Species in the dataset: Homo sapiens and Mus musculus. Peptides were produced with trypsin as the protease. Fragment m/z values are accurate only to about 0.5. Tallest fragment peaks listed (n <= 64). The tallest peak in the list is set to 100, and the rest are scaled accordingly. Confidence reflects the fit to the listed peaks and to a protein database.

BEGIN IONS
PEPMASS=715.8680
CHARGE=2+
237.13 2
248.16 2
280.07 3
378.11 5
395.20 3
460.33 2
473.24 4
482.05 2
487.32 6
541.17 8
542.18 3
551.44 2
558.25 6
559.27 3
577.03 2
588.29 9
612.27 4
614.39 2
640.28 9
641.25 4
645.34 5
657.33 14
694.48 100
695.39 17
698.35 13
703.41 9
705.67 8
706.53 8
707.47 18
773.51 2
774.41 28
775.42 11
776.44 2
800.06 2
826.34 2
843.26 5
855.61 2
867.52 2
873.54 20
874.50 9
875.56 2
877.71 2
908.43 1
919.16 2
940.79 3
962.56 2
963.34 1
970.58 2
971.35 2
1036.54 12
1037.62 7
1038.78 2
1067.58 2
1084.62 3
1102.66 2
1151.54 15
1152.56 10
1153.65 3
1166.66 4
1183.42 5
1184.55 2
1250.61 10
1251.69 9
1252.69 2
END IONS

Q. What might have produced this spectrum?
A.
1) (+43.01)-HVDYVADQIVTK (0.90)

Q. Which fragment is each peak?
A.
248.16	y2
280.07	b2
378.11	b3-17
395.20	b3
460.33	y4
541.17	b4-17
542.18	b4-17 13C
558.25	b4
559.27	b4 13C
588.29	y5
640.28	b5-17
641.25	b5-17 13C
657.33	b5
703.41	y6
774.41	y7
775.42	y7 13C
843.26	b7
873.54	y8
874.50	y8 13C
971.35	b8
1036.54	y9
1037.62	y9 13C
1084.62	b9
1151.54	y10
1152.56	y10 13C
1166.66	b10-17
1183.42	b10
1184.55	b10 13C
1250.61	y11
1251.69	y11 13C